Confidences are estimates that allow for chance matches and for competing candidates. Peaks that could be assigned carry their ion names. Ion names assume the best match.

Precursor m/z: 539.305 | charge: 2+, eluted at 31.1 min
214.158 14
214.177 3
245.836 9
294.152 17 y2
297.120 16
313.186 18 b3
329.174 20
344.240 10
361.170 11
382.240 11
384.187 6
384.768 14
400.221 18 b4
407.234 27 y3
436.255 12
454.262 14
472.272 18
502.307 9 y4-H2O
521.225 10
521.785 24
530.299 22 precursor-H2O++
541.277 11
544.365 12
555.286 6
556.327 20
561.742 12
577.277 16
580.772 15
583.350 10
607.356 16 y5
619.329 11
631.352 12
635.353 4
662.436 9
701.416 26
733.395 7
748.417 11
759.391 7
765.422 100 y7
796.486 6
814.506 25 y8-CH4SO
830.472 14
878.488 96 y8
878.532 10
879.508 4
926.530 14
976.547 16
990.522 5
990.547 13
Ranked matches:
  AQLSASILM(ox)K	0.99
PTMs: oxidation on M9
Molecular formula: C46H84N12O15S
Calculated monoisotopic mass: 1076.5900 Da
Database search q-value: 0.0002
From protein: Carboxypeptidase G2 (CCNA_01677, A0A0H3C8N3)
Residues: 387-396
Species: Caulobacter vibrioides

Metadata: The biological material was derived from Caulobacter vibrioides NA1000. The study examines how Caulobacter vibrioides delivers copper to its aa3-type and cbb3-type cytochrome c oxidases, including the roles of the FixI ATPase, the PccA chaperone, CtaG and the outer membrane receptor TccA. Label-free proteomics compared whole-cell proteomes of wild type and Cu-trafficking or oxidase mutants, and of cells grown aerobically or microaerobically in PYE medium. The protein sample was treated with trypsin for digestion. Mass spectrometer used: timsTOF Pro.